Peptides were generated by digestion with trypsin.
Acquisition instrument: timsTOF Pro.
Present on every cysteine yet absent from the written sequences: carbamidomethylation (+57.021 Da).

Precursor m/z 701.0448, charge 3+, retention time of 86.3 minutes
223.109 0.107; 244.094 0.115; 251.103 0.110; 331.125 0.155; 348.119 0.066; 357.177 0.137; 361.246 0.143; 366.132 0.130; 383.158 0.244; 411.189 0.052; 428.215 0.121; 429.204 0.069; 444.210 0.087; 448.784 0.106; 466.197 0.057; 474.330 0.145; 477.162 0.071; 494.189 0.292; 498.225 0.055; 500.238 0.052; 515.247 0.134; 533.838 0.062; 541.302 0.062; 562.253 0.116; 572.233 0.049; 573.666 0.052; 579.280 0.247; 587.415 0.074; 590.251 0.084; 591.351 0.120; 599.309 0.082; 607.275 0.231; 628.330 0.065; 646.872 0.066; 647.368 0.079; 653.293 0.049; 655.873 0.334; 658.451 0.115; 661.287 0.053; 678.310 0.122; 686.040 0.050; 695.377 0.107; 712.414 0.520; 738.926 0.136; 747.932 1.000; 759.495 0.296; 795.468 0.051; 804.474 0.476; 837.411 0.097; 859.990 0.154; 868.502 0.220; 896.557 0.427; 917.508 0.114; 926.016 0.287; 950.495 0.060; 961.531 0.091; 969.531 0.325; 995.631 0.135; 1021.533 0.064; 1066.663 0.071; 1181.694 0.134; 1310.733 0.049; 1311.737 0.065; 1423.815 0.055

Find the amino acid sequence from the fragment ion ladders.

A neutral mass of 2100.113 Da follows from the precursor at m/z 701.0448 with charge 3+.

y ions, from the C-terminus, starting at water plus a proton (19.018):
y? 361.246: +342.228 = a stretch that the mass alone does not identify
y? 474.330: +113.084 = L/I
y? 587.415: +113.085 = L/I
y? 658.451: +71.036 = A
y? 759.495: +101.044 = T
y? 896.557: +137.062 = H
y? 995.631: +99.074 = V
y? 1066.663: +71.032 = A
y? 1181.694: +115.031 = D
y? 1310.733: +129.039 = E
y? 1423.815: +113.082 = L/I
Remaining mass between the last y ion and MH+: 677.30 = a stretch that the mass alone does not identify

b ions read from the N-terminal end; the starting point is a proton (1.007):
b2 251.103: +250.096 = a mass that would fit S + Y
b3 366.132: +115.029 = D
b4 494.189: +128.057 = Q
b5 607.275: +113.086 = L/I
b6 678.310: +71.035 = A

Reading, N- to C-terminus: <gap 250.096>DQLALEDAVHTALL<gap 342.228> (unresolved stretches are given as masses). Any L could be I.

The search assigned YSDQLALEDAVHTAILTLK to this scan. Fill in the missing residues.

250.096: YS, 250.095 by calculation
342.228: TLK, 342.227 by calculation
Calculated mass 2100.110 Da; observed 2100.113 Da.

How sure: secure
Fragment assignments: 223.109: a2 | 244.094: int DQ | 251.103: b2 | 331.125: int SDQ | 348.119: b3-H2O | 357.177: int DQL | 361.246: y3 | 366.132: b3 | 428.215: int DQLA | 444.210: int SDQL | 448.784: y8 2+ | 466.197: a4 | 474.330: y4 | 477.162: b4-NH3 | 494.189: b4 | 533.838: y10 2+ | 579.280: a5 | 587.415: y5 | 590.251: b5-NH3 | 591.351: y11 2+ | 607.275: b5 | 646.872: y12-H2O 2+ | 647.368: y12-H2O 2+ 13C | 655.873: y12 2+ | 658.451: y6 | 661.287: b6-NH3 | 678.310: b6 | 695.377: prec-NH3 3+ | 712.414: y13 2+ | 738.926: y14-H2O 2+ | 747.932: y14 2+ | 759.495: y7 | 795.468: y15-H2O 2+ | 804.474: y15 2+ | 859.990: y16-NH3 2+ | 868.502: y16 2+ | 896.557: y8 | 917.508: y17-NH3 2+ | 926.016: y17 2+ | 969.531: y18 2+ | 995.631: y9 | 1066.663: y10 | 1181.694: y11 | 1310.733: y12 | 1311.737: y12 13C | 1423.815: y13